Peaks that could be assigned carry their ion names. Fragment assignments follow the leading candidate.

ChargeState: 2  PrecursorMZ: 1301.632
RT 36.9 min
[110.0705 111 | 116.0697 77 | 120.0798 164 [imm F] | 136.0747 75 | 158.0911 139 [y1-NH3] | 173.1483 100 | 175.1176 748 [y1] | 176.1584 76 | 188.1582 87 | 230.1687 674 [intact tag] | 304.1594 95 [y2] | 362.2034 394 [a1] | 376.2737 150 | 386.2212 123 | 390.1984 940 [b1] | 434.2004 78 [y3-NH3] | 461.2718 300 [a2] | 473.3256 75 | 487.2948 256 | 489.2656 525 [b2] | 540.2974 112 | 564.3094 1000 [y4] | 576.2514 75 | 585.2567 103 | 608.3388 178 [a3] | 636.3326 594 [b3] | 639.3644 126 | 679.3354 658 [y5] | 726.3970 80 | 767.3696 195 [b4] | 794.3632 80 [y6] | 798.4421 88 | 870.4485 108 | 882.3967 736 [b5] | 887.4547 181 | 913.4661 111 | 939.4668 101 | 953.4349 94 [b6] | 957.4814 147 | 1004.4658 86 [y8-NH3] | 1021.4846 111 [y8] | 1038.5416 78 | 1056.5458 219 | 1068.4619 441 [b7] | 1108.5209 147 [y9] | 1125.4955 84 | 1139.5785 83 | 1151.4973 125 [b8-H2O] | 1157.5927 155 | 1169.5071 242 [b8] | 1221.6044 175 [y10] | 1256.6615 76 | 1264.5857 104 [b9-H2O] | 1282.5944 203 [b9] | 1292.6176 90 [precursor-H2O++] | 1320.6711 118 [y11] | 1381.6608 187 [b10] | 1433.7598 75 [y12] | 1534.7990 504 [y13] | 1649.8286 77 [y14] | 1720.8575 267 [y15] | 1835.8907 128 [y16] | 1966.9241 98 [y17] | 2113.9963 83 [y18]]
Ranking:
1. (tmt)-C(cam)VFMDADTLVLSNIDDLFER - 99%
Chemical formula: C111[13C]4H181N26[15N]O37S2
Calculated mass: 2601.2658 Da
Bond coverage: 17 of 19
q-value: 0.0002
Order taken from the database: N13-I14, L17-F18

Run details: Protein digestion was performed with trypsin. Ion dissociation was performed by HCD.